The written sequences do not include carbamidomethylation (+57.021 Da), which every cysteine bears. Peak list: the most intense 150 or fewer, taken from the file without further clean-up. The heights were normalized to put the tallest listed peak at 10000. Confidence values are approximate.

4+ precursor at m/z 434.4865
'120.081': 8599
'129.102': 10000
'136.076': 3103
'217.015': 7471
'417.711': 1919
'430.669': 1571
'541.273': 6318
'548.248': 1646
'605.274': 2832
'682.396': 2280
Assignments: y4 (548.248), y5 +G (605.274), y7(2+) +TK (417.711), y5-CH4SO (541.273), Imm-F (120.081)
Top candidate: QKVGFLLDTKGPEM[+15.9949]R
How sure: 60%
Observed mass: 1733.917 Da

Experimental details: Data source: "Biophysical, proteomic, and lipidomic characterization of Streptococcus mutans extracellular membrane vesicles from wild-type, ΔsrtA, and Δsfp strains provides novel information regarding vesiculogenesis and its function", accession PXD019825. The material is from Streptococcus mutans serotype C. Sample conditions: material: cytoplasmic membrane; medium: Terleckyj defined medium; genotype: srtA deletion. Digestion enzyme: trypsin. Note that the instrument was Q Exactive HF.